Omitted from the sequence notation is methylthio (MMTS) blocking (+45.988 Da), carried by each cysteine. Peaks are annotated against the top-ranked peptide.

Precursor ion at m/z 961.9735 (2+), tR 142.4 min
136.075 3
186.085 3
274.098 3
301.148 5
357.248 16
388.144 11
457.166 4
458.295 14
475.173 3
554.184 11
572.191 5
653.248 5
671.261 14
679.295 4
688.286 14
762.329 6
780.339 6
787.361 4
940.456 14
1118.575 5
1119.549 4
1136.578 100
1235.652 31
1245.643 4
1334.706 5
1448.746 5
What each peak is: 357.248 y3, 458.295 y4, 940.456 y8, 1136.578 y10, 1235.652 y11, 1334.706 y12, 1448.746 y13, 274.098 b3, 388.144 b4, 475.173 b5, 688.286 b7, 787.361 b8, 1118.575 y10-H2O, 1119.549 y10-NH3, 457.166 b5-H2O, 572.191 b6-NH3, 671.261 b7-NH3, 186.085 internal AN, 301.148 internal SNV, 679.295 internal PVGCLY, 136.075 immonium Y
ID: SDANSNVVPVGCLYTPLK 99%
Modifications: only the fixed ones
Monoisotopic mass: 1921.9278 Da
Bonds covered: 9 of 17
Protein: Protein transport protein SEC23 (SEC23, P15303)
Residues: 24-41
Order not shown by the fragments: S1-A3, P9-V10, G11-Y14, P16-K18

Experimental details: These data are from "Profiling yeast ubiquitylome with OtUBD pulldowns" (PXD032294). The origin of the sample is Saccharomyces cerevisiae. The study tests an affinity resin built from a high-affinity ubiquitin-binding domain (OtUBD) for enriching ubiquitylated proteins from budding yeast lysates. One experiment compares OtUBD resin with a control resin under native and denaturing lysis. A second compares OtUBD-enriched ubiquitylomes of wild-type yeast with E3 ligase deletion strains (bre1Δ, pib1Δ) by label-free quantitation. Recorded for this sample: material: whole cell lysate, affinity pulldown eluate; medium: YPD; time: mid-exponential phase. The digestion used trypsin. The mass spectrometer used for acquisition was Q Exactive.